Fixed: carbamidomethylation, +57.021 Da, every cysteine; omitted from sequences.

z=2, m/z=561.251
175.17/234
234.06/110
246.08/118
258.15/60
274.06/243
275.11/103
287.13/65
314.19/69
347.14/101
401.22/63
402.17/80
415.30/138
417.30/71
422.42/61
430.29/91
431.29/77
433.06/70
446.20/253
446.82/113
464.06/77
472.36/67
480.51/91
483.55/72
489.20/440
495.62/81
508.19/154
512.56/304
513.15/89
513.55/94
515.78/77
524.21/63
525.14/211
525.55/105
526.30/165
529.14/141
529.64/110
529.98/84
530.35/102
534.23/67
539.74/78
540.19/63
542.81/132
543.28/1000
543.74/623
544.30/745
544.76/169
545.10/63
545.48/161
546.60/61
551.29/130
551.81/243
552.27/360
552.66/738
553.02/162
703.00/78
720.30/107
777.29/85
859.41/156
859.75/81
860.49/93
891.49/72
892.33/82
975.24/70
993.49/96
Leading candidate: ETNGCASQVR
Chance of being right: 0.99
Modified residues: only the fixed ones
Formula: C42H72N16O18S
Monoisotopic mass: 1120.4931 Da
Matched intensity: 22%
Bond coverage: 5 of 9
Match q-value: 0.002
Organism: Prymnesium parvum
Neutral mass: 1120.487 Da
Ion assignments: 175.17: y1, 274.06: y2, 446.20: y8^2, 489.20: y4, 534.23: a5, 552.66: parent-H2O^2, 720.30: y6 or b7, 777.29: y7, 891.49: y8, 975.24: y9-NH3

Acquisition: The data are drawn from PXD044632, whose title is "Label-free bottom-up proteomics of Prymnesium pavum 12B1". Sample organism: Prymnesium parvum. Experimental condition: strain: 12B1; material: lyophilized cell pellet; extract: tryptic peptides (urea/SDS lysate). The proteins underwent trypsin digestion. Recorded with CID fragmentation (instrument: Orbitrap Fusion). The fragment scans are low resolution (about ±0.5 m/z).